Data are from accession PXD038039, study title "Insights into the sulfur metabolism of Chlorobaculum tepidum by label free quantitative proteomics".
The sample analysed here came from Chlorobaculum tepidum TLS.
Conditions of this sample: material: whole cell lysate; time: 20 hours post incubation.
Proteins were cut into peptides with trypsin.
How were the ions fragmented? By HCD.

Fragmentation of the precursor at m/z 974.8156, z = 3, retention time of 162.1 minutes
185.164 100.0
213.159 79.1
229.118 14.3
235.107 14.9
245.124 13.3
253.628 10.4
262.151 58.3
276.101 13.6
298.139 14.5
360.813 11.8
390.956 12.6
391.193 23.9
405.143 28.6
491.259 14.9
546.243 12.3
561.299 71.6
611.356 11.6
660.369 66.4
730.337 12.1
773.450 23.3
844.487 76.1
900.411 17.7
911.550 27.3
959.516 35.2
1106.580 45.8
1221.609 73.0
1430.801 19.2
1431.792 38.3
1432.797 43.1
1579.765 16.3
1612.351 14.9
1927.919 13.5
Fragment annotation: {"262.151": "y2", "391.193": "y3", "561.299": "y5", "660.369": "y6", "773.450": "y7", "844.487": "y8", "959.516": "y9", "1106.580": "y10", "1221.609": "y11", "213.159": "b2", "245.124": "y2-NH3", "900.411": "b16-NH3++", "185.164": "a2", "229.118": "int(ID)"}
Likeliest peptide: LVIDNM(ox)TQHYLSNGVDFDAIVGIESR (90%)
Molecular formula: C127H200N34O43S; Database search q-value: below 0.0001; Source protein: Adenine phosphoribosyltransferase (apt, Q8KFM9); Protein positions: 35-60; Organism: Chlorobaculum tepidum; Observed mass: 2921.425 Da; Order not fixed by the main ion series: L1-V2, I3-V15, G22-I23, S25-R26